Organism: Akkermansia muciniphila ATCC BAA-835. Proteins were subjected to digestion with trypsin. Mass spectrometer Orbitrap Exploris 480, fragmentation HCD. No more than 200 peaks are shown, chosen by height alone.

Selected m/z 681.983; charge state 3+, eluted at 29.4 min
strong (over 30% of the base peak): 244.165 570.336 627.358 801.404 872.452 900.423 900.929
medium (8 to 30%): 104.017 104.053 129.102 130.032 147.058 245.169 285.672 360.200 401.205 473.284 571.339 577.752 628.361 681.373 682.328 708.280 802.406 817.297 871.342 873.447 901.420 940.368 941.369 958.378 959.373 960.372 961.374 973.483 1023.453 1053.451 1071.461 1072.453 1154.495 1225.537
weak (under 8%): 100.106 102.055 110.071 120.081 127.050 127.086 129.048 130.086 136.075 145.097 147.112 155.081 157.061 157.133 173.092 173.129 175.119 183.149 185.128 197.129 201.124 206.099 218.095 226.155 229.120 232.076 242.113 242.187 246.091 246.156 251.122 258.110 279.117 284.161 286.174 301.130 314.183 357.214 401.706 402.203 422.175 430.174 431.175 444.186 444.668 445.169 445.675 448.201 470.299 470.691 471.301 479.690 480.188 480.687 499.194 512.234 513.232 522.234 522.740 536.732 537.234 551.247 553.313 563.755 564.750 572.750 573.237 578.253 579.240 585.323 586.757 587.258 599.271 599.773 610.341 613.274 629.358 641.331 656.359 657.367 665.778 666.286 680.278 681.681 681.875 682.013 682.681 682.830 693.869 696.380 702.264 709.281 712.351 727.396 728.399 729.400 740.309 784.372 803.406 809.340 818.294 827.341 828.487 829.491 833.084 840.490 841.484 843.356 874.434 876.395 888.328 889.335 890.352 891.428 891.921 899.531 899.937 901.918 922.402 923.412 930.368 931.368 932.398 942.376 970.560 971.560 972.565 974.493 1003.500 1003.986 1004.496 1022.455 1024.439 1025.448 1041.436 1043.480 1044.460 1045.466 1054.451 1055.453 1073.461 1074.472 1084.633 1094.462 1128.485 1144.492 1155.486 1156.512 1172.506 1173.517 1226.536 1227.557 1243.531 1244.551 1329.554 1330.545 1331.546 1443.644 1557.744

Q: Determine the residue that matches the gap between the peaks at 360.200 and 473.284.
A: The separation is 113.084, consistent with leucine or isoleucine (L/I) at residue mass 113.084.

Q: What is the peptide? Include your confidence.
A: MFYHEYSLTAC[Propionamide]GPLNAR (confidence 90%)

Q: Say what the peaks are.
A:
immonium E 102.06
immonium M 104.05
immonium H 110.07
immonium F 120.08
internal GP-CO 127.09
immonium Y 136.08
internal TA-CO 145.10
internal GP 155.08
internal TA 173.09
internal SL-CO 173.13
y1 175.12
internal SL 201.12
internal AC[Propionamide]-CO 218.10
internal C[Propionamide]G 232.08
internal AC[Propionamide] 246.09
y2 246.16
a2 251.12
b2 279.12
y5^2+ 285.67
internal LTA 286.17
internal YH 301.13
y6^2+ 314.18
y3 360.20
y7^2+ 401.21
y7^2+ 13C 401.71
y7^2+ 13C2 402.20
internal YHE 430.17
internal YHE 13C 431.18
internal FYH 448.20
b7-H2O^2+ 470.69
y4 473.28
b7^2+ 479.69
a4 551.25
y5-NH3 553.31
y5 570.34
y5 13C 571.34
b9-H2O^2+ 577.75
b9-H2O^2+ 13C 578.25
b4 579.24
b9^2+ 586.76
b9^2+ 13C 587.26
b10-H2O^2+ 613.27
y6 627.36
y6 13C 628.36
b5 708.28
b5 13C 709.28
y7-NH3 784.37
y7 801.40
y7 13C 802.41
y7 13C2 803.41
b6 871.34
b7-H2O 940.37
b7-H2O 13C 941.37
b7-H2O 13C2 942.38
b7 958.38
y9 973.48
y9 13C 974.49
b8-H2O 1053.45
b8-H2O 13C 1054.45
b8-H2O 13C2 1055.45
b8 1071.46
b9-H2O 1154.50
b9 1172.51
b9 13C 1173.52
b10-H2O 1225.54
b10-H2O 13C 1226.54

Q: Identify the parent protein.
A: Enolase C-terminal domain-containing protein (Amuc_1816, B2UN23), residues 1 to 17.

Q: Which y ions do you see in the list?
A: y1, y2, y3, y4, y5, y6, y7 and y9.

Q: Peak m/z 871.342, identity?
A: m/z 871.342 represents b6, namely the first 6 residues (MFYHEY), charge 1+.

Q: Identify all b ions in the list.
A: b2, b4, b5, b6, b7, b8 and b9.